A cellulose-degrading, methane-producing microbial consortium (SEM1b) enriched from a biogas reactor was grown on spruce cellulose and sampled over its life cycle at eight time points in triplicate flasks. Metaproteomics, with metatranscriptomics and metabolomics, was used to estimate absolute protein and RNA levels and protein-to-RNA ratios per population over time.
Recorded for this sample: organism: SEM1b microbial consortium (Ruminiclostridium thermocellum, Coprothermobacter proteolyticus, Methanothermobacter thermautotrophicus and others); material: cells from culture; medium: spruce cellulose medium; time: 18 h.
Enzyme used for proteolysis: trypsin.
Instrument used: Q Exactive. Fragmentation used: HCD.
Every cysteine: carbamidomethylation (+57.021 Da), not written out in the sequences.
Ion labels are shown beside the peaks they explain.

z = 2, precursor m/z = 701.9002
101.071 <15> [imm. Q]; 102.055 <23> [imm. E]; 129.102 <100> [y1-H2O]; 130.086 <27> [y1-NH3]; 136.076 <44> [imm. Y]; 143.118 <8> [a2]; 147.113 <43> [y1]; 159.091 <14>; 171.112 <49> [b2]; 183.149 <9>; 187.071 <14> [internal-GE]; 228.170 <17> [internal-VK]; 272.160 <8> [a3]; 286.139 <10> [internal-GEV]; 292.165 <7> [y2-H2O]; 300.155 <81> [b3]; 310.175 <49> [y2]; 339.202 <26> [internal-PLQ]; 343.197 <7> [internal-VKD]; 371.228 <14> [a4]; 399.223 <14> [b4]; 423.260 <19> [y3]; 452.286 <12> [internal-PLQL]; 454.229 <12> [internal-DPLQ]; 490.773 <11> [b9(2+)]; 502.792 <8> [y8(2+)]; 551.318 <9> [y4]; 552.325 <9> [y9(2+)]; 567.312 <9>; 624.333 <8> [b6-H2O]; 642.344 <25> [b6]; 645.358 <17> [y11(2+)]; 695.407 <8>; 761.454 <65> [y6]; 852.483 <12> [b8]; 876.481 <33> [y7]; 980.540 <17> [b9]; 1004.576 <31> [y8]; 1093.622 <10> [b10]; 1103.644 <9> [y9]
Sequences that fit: {"LGEVKDPLQLYK": 0.99}
Molecular formula: C65H107N15O19
Theoretical neutral mass: 1401.7868 Da
Mass error: -0.7 ppm
Bonds covered: 10 of 11
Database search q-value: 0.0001